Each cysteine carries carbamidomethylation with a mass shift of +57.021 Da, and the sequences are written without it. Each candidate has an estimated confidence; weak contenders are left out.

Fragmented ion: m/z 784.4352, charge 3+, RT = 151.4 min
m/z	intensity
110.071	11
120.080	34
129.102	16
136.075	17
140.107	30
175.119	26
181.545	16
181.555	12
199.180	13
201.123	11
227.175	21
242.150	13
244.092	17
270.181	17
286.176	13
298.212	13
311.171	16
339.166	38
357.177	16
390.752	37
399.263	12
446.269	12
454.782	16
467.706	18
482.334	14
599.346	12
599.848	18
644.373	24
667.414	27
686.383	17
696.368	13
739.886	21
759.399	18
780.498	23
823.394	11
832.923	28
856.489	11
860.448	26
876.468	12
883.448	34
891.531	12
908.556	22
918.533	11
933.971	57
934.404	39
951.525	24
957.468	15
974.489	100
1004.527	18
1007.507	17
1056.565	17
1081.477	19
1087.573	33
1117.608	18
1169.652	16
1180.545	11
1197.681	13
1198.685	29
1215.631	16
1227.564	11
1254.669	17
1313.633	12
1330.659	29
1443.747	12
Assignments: 175.119: y1, 644.373: y5, 759.399: y6, 860.448: y7, 974.489: y8, 1087.573: y9, 1215.631: y10, 1330.659: y11, 1443.747: y12, 298.212: b2, 482.334: b3, 667.414: b5, 780.498: b6, 390.752: b6++, 908.556: b7, 454.782: b7++, 957.468: y8-NH3, 1313.633: y11-NH3, 891.531: b7-NH3, 446.269: b7-NH3++, 357.177: internal QID
Rank 1: LK(+56.03)K(+56.03)ANLQIDQINTDLNLER
Confidence in the match: highly likely, 90%
Elemental formula: C102H175N29O34
Error: -0.8 ppm
Backbone bonds with an ion: 13 of 18
Protein: Myosin-9 (MYH9, P35579)
Protein positions: 1752-1770

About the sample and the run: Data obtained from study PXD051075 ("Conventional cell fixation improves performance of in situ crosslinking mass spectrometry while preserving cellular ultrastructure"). Species in the dataset: Escherichia coli and Homo sapiens. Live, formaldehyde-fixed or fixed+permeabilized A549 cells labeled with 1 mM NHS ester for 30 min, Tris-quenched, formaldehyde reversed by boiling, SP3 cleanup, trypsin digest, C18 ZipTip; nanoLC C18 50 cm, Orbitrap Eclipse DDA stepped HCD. Sample details: strain: A549; material: cells; treatment: 4% formaldehyde fixation; dose: 1 mM labeling reagent; time: 30 min labeling; medium: Ham's F-12K with 10% FBS. Proteolysis: trypsin. The instrument was Orbitrap Eclipse, and the fragmentation method was HCD.